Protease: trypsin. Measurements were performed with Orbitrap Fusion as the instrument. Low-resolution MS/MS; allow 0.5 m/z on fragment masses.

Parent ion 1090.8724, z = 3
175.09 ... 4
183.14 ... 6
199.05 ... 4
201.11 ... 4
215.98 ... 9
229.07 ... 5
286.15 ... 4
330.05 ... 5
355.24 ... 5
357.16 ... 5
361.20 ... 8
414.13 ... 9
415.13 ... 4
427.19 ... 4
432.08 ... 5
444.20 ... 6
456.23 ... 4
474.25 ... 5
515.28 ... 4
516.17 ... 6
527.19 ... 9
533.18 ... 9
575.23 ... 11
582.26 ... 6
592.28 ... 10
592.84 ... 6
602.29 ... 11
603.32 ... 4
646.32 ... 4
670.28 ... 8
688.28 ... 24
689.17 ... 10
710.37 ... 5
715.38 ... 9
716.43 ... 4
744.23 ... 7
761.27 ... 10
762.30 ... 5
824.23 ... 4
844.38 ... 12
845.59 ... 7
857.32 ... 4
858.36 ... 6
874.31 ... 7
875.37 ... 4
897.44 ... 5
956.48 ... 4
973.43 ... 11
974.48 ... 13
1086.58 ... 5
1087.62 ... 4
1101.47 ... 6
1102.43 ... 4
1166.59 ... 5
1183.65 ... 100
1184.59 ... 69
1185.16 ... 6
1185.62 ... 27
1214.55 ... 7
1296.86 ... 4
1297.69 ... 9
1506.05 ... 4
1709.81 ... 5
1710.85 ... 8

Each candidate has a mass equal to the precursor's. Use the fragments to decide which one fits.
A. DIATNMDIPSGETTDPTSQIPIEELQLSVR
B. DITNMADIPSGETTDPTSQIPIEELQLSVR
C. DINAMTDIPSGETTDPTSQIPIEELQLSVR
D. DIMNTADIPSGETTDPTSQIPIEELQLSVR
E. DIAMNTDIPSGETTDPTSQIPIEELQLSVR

Choose B, DITNMADIPSGETTDPTSQIPIEELQLSVR. Matched fragment ions of the b and y series: 17 for A, 19 for B, 17 for C, 17 for D and 16 for E.

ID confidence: 99%
Ion assignments:
mz,ion
175.09,y1
201.11,a2
229.07,b2
330.05,b3
361.20,y3
427.19,b4-NH3
444.20,b4
456.23,y4-H2O
474.25,y4
575.23,b5
592.28,y10^2
602.29,y5
603.32,y5 M+1
646.32,b6
715.38,y6
716.43,y6 M+1
744.23,b7-NH3
761.27,b7
762.30,b7 M+1
844.38,y7
857.32,b8-NH3
874.31,b8
875.37,b8 M+1
956.48,y8-NH3
973.43,y8
1086.58,y9
1087.62,y9 M+1
1166.59,y10-NH3
1183.65,y10
1184.59,y10 M+1
1709.81,y15